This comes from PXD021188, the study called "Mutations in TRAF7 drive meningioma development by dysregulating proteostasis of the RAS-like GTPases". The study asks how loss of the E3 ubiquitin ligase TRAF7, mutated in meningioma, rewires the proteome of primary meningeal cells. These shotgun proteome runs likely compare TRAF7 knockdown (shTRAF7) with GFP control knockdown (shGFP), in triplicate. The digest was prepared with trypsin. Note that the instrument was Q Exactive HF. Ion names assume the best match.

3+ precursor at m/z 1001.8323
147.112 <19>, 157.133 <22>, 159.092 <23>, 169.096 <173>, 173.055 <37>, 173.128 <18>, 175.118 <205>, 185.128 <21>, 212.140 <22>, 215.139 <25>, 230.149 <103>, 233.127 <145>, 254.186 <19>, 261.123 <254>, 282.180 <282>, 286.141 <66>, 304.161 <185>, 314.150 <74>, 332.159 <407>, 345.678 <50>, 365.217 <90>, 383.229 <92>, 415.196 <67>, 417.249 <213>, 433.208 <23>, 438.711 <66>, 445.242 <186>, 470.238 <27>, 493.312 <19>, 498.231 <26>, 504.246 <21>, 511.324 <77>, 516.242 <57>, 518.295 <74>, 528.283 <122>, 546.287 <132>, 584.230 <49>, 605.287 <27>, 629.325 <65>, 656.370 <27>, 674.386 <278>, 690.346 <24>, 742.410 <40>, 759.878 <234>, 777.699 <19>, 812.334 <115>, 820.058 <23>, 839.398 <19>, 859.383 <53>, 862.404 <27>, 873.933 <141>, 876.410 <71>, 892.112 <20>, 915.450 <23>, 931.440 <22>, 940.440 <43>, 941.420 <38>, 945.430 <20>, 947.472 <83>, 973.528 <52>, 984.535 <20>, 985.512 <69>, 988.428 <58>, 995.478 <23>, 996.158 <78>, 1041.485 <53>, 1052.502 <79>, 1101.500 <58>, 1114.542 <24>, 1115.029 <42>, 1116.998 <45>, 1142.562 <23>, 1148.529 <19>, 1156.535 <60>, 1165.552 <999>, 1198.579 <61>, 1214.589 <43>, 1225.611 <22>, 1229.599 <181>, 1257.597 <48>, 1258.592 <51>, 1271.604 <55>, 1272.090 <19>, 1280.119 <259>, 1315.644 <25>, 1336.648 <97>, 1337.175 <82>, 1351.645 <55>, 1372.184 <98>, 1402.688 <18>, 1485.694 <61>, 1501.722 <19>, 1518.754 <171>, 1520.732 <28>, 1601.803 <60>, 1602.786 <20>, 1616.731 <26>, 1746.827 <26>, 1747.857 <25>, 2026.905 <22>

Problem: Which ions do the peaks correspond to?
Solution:
157.133 internal AL-CO
159.092 Imm-W
169.096 internal PA
175.118 y1
185.128 internal AL
212.140 internal TK-H2O
215.139 internal LT
230.149 internal TK
233.127 a2
261.123 b2
282.180 internal PAL
304.161 y2
314.150 b3-H2O
332.159 b3
345.678 y5^2
383.229 internal PALT
415.196 y3-H2O
417.249 a4
433.208 y3
438.711 y7^2
445.242 b4
511.324 internal PALTK
516.242 internal IDWT
518.295 a5
528.283 b5-H2O
546.287 b5
584.230 internal PENQD
656.370 b6-H2O
674.386 b6
690.346 y5
759.878 y12^2
859.383 y7-NH3
873.933 y14^2
876.410 y7
931.440 y15^2
947.472 y24^3
988.428 y8-NH3
995.478 y16^2
996.158 prec-NH3^3
1052.502 y17^2
1101.500 y9-NH3
1142.562 b10
1156.535 y19-H2O^2
1165.552 y19^2
1214.589 y10-NH3
1229.599 y20^2
1257.597 b11
1258.592 b11+i
1271.604 y21-NH3^2
1280.119 y21^2
1315.644 y11-NH3
1336.648 y22^2
1372.184 y23^2
1485.694 b13
1501.722 y12-NH3
1518.754 y12
1616.731 y13-NH3

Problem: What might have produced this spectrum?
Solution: YPALTKPENQDIDWTLLEGETREER (0.99)